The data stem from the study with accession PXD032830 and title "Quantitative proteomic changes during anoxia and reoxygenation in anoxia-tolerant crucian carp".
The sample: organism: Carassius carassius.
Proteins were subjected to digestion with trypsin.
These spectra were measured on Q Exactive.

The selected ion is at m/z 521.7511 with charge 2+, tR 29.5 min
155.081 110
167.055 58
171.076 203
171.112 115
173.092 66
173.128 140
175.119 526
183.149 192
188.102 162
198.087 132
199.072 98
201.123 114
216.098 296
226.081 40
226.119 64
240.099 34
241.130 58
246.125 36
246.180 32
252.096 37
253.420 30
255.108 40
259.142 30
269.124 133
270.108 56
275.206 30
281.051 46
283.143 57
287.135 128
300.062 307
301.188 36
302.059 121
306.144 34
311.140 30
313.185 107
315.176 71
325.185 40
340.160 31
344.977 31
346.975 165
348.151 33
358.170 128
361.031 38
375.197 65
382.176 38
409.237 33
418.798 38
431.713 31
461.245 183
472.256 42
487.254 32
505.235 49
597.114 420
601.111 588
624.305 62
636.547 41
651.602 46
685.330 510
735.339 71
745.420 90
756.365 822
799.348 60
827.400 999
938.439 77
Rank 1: NTAAYFAER 0.99
Error: -0.3 ppm; Intensity explained: 53%; Bond coverage: 5 of 8; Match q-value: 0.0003; Measured neutral mass: 1041.488 Da; Order not shown by the fragments: N1-T2, Y5-F6, A7-E8
Identified fragments: 175.12 -> y_1, 375.20 -> y_3, 685.33 -> y_5, 756.37 -> y_6, 827.40 -> y_7, 216.10 -> b_2, 287.14 -> b_3, 358.17 -> b_4, 505.24 -> y_4-17, 198.09 -> b_2-18, 199.07 -> b_2-17, 269.12 -> b_3-18, 270.11 -> b_3-17, 340.16 -> b_4-18, 188.10 -> a_2, 259.14 -> a_3, 155.08 -> internal TA-18, 173.09 -> internal TA, 283.14 -> internal YF-28, 306.14 -> internal AAY, 311.14 -> internal YF, 382.18 -> internal AYF